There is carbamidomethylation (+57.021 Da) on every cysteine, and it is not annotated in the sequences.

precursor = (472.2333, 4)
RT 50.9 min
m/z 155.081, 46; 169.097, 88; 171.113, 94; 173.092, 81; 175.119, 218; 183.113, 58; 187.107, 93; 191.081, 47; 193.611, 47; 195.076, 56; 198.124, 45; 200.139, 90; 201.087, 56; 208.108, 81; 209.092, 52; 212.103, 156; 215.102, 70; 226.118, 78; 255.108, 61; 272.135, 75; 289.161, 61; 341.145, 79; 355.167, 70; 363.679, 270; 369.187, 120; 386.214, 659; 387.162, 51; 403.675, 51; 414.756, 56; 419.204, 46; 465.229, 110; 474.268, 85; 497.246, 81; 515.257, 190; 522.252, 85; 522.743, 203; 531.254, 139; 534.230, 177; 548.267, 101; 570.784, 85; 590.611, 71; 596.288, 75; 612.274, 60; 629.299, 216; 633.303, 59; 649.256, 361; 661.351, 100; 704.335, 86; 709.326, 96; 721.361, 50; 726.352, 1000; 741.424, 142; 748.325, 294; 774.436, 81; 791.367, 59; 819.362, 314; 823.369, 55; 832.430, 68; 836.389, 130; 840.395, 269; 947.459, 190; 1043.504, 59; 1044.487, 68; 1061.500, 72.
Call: VDDRFDVAKNPNEPNR (confidence 98%)
PTMs: none
Precursor mass error: -2.0 ppm
Intensity explained: 58%
Bonds covered: 11 of 15
Source protein: Twin-arginine translocation pathway signal sequence domain protein (SPO1860, Q5LSA8)
Protein's organism: Ruegeria pomeroyi
Residues the ladder does not order: D3-F5, V7-K9
Fragment assignments: 171.113 is VA internal | 175.119 is y(1) | 187.107 is a(2) | 193.611 is y(3) 2+ | 200.139 is AK internal | 212.103 is NP internal | 215.102 is b(2) | 272.135 is y(2)-NH3 | 289.161 is y(2) | 341.145 is PNE internal | 355.167 is y(6)-NH3 2+ | 363.679 is y(6) 2+ | 369.187 is y(3)-NH3 | 386.214 is y(3) | 387.162 is DDR internal | 419.204 is DRF internal | 497.246 is y(4)-H2O | 515.257 is y(4) | 534.230 is DDRF internal | 596.288 is y(15) 3+ | 612.274 is y(5)-NH3 | 629.299 is y(5) | 633.303 is b(5) | 709.326 is y(6)-NH3 | 726.352 is y(6) | 748.325 is b(6) | 823.369 is y(7)-NH3 | 840.395 is y(7)

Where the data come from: Species listed for the study: Alteromonas macleodii and Ruegeria pomeroyi DSS-3. Sample details: strain: DSS-3; material: cells; medium: acetate. Digestion: trypsin. Recorded on Orbitrap Fusion.